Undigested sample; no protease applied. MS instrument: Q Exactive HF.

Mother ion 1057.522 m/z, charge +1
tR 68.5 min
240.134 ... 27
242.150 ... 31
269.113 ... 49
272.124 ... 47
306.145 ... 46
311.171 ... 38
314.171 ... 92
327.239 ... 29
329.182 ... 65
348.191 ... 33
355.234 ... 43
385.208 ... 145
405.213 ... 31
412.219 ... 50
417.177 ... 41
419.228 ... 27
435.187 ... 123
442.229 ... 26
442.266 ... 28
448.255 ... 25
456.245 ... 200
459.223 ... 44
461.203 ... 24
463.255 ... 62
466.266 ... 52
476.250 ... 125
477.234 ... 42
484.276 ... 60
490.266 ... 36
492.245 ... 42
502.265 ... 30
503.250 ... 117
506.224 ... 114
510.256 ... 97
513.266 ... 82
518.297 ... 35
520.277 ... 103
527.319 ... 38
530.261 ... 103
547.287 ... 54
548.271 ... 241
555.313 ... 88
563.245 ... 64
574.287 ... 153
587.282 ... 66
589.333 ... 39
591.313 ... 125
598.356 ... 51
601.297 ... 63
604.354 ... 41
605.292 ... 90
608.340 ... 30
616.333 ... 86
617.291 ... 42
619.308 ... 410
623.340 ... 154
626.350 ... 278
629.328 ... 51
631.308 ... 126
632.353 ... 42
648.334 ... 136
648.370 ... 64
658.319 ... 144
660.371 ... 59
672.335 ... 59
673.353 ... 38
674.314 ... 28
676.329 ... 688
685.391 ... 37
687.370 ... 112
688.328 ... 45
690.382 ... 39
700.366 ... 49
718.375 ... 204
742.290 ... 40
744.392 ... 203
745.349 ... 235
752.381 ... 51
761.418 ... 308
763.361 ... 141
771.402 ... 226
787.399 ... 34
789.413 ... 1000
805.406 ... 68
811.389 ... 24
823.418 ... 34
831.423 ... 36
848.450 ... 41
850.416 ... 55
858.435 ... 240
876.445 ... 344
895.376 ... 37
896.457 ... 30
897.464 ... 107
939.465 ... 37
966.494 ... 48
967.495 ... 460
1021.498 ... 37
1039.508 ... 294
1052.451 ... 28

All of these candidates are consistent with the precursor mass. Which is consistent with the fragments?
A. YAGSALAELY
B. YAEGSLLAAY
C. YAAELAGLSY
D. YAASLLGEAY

The answer is YAAELAGLSY, option C. Counting the matched b and y ions gives 4 for A, 3 for B, 12 for C and 5 for D.

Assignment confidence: 0.99
What each peak is: 242.150 = int(LAG) | 269.113 = y2+ | 272.124 = int(AAE) | 306.145 = b3+ | 314.171 = int(AEL) | 329.182 = int(AGLS) | 355.234 = int(LAGL) | 385.208 = int(AAEL) | 435.187 = b4+ | 492.245 = y5-H2O+ | 510.256 = y5+ | 520.277 = a5+ | 530.261 = b5-H2O+ | 548.271 = b5+ | 591.313 = a6+ | 601.297 = b6-H2O+ | 619.308 = b6+ | 623.340 = y6+ | 648.334 = a7+ | 658.319 = b7-H2O+ | 676.329 = b7+ | 752.381 = y7+ | 761.418 = a8+ | 771.402 = b8-H2O+ | 789.413 = b8+ | 805.406 = y8-H2O+ | 823.418 = y8+ | 848.450 = a9+ | 858.435 = b9-H2O+ | 876.445 = b9+ | 1039.508 = parent-H2O+